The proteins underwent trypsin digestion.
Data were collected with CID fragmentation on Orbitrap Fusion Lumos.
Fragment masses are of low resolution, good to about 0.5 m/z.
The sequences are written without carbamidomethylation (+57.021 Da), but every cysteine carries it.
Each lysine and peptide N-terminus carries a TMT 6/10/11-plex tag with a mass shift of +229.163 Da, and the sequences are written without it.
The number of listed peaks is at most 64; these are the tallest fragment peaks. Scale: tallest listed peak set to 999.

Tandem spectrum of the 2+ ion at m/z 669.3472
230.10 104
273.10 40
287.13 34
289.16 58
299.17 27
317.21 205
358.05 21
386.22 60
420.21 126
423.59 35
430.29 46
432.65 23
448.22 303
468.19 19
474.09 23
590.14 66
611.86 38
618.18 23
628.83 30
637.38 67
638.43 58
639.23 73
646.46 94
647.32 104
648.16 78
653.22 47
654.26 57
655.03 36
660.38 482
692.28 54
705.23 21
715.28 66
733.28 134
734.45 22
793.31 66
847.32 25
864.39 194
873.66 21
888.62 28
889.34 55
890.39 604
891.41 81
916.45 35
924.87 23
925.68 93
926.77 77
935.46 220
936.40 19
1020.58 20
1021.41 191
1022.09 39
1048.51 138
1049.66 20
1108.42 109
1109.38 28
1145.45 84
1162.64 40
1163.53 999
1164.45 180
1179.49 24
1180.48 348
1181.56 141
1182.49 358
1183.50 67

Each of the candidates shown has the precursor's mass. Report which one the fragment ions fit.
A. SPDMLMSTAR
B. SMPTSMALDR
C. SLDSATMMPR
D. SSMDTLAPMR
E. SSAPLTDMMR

Candidate B: SMPTSMALDR.

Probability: 0.99
Peak annotations: {"692.28": "y6", "793.31": "y7", "890.39": "y8", "1021.41": "y9", "317.21": "b1", "448.22": "b2", "646.46": "b4", "733.28": "b5", "864.39": "b6", "935.46": "b7", "1048.51": "b8", "1163.53": "b9", "273.10": "y2-NH3", "386.22": "y3-NH3", "430.29": "b2-H2O", "715.28": "b5-H2O", "1145.45": "b9-H2O", "289.16": "a1", "420.21": "a2", "1020.58": "a8", "660.38": "prec-H2O^2+", "734.45": "b5 M+1", "891.41": "y8 M+1", "936.40": "b7 M+1", "1049.66": "b8 M+1", "1164.45": "b9 M+1"}